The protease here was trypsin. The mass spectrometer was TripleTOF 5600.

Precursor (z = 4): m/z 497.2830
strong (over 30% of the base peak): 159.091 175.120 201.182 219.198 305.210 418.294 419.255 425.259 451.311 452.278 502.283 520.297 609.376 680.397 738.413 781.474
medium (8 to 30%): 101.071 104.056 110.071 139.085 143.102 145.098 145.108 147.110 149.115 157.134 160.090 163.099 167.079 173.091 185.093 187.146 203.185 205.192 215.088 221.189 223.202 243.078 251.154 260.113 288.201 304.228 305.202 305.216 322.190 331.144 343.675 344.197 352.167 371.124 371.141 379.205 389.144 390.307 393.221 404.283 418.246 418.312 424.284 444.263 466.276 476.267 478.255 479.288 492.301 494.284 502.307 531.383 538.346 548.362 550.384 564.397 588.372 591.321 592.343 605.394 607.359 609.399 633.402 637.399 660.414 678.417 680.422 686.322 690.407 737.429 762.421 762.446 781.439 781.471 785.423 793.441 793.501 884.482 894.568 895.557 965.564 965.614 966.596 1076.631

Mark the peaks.
175.120 = y1 +R | 288.201 = y2 +L | 425.259 = y3 +H | 609.376 = y5 +LA | 680.422 = y6 +A | 781.471 = y7 +T | 894.568 = y8 +I | 419.255 = b1 +[iTRAQ8plex]-N | 520.297 = b2 +T | 762.421 = b4 +IE | 1076.631 = y10-NH3 | 502.283 = b2-H2O | 492.301 = a2 | 605.394 = a3 | 331.144 = int. MQA | 389.144 = int. EMQ | 393.221 = int. ALAH | 101.071 = imm Q | 110.071 = imm H | 305.210 = tag ion

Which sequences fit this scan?
#1 [iTRAQ8plex]-NTIEMQAITALAHLR (almost certain)

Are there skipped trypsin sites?
Count: 0.

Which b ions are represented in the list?
b1, b2 and b4.

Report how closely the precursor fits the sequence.
A theoretical m/z of 497.2831 puts the error at -0.3 ppm.